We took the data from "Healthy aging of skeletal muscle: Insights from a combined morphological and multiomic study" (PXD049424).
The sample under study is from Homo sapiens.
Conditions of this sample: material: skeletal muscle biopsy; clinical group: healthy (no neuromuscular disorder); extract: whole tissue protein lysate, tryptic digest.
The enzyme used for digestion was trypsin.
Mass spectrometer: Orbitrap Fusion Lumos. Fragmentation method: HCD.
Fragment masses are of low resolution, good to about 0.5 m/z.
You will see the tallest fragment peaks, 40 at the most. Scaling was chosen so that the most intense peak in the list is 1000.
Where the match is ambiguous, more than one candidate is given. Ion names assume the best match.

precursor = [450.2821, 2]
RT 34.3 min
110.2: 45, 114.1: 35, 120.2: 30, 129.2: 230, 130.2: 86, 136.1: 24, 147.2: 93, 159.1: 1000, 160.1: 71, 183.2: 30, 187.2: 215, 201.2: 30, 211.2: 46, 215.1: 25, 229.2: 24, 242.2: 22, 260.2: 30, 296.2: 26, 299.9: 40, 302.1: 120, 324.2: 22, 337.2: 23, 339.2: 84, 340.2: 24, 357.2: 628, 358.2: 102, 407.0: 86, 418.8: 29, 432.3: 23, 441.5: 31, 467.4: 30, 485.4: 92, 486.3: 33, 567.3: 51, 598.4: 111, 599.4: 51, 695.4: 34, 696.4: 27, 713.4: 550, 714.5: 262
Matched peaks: a2 at 159.1, y3 at 357.2, y6 at 713.4, y6+i at 714.5, y1-H2O at 129.2, b2 at 187.2, b3 at 302.1, y5 at 598.4, y3+i at 358.2, y1 at 147.2, y4 at 485.4, y7(2+) at 407.0, y3-H2O at 339.2, y5+i at 599.4, y5(2+) at 299.9, y6-H2O at 695.4, y4+i at 486.3, precursor-H2O(2+) at 441.5, y2 at 260.2, y4-H2O at 467.4, y2-H2O at 242.2
Possible peptides: {"SVDLKPLK": "99%"}
Modifications: none | Chemical formula: C41H74N10O12 | Calculated monoisotopic mass: 898.5488 Da | Source protein: Myosin-binding protein C, slow-type (MYBPC1, Q00872) | Species: Homo sapiens | Observed mass: 898.550 Da